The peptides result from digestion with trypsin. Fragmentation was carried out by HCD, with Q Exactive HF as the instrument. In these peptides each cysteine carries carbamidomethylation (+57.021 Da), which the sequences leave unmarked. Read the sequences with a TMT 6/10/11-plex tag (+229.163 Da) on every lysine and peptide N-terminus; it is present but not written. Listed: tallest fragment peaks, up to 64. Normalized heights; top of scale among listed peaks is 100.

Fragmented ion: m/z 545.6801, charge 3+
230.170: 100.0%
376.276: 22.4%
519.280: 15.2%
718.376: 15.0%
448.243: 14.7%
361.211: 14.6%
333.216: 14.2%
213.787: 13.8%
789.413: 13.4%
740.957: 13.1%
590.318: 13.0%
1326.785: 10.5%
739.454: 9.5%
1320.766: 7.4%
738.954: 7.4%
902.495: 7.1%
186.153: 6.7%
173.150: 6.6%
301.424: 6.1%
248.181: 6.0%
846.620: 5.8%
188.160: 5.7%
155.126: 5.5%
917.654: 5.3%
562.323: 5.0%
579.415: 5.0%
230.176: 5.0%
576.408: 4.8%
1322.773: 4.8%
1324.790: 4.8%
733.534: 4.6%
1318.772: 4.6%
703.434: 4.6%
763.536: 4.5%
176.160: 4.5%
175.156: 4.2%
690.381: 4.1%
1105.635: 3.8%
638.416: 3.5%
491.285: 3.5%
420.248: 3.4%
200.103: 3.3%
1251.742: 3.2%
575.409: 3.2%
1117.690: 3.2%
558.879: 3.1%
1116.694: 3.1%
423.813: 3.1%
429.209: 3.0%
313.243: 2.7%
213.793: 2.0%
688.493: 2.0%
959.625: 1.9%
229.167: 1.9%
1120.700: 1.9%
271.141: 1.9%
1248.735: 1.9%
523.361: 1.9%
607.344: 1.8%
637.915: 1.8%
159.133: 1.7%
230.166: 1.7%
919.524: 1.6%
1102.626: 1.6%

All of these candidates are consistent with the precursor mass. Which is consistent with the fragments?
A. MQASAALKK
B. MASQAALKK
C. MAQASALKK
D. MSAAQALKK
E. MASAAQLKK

Which one? D, MSAAQALKK. b and y ions matched: 10 for A, 12 for B, 10 for C, 15 for D and 12 for E.

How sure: firm
Fragment assignments: 230.170 is cleaved tag; 271.141 is int AAQ; 333.216 is a1; 361.211 is b1; 376.276 is y1; 420.248 is a2; 423.813 is y3²⁺; 448.243 is b2; 491.285 is a3; 519.280 is b3; 523.361 is y5²⁺; 558.879 is y6²⁺; 562.323 is a4; 590.318 is b4; 637.915 is y8²⁺; 690.381 is a5; 718.376 is b5; 733.534 is y2; 789.413 is b6; 846.620 is y3; 902.495 is b7; 917.654 is y4